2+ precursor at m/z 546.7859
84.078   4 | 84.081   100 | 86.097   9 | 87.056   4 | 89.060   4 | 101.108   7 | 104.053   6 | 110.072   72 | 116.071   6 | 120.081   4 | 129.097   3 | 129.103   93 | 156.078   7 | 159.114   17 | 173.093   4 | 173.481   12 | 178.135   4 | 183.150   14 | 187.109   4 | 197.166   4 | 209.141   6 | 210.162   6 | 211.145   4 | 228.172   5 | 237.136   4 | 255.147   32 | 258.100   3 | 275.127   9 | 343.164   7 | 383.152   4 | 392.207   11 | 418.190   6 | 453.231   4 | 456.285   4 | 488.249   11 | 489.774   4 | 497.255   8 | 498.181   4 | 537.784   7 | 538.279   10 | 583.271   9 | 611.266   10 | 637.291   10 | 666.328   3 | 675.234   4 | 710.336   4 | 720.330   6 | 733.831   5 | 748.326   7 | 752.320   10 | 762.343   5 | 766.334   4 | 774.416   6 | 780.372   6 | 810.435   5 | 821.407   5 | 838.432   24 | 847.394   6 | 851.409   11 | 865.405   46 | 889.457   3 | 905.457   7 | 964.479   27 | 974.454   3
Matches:
1. KVLDNMHHV 99%
PTMs: none; Elemental formula: C47H77N15O13S; Precursor mass error: +2.4 ppm; Matched intensity: 60%; Species: Homo sapiens; Order not shown by the fragments: N5-M6
Interpreted peaks: 255.147 [y2], 392.207 [y3], 637.291 [y5], 752.320 [y6], 865.405 [y7], 964.479 [y8], 228.172 [b2], 456.285 [b4], 838.432 [b7], 488.249 [b8²⁺], 237.136 [y2-H2O], 847.394 [y7-H2O], 210.162 [b2-H2O], 211.145 [b2-NH3], 821.407 [b7-NH3], 101.108 [a1], 810.435 [a7], 537.784 [parent-H2O²⁺], 538.279 [parent-NH3²⁺], 275.127 [internal HH], 343.164 [internal LDN], 383.152 [internal NMH], 498.181 [internal DNMH], 84.081 [imm(K-NH3)], 86.097 [imm(L/I)], 87.056 [imm(N)], 104.053 [imm(M)], 110.072 [imm(H)]

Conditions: Source species: Homo sapiens. Protease digestion: not performed. The fragmentation method was HCD, and the measurements were made on Orbitrap Fusion.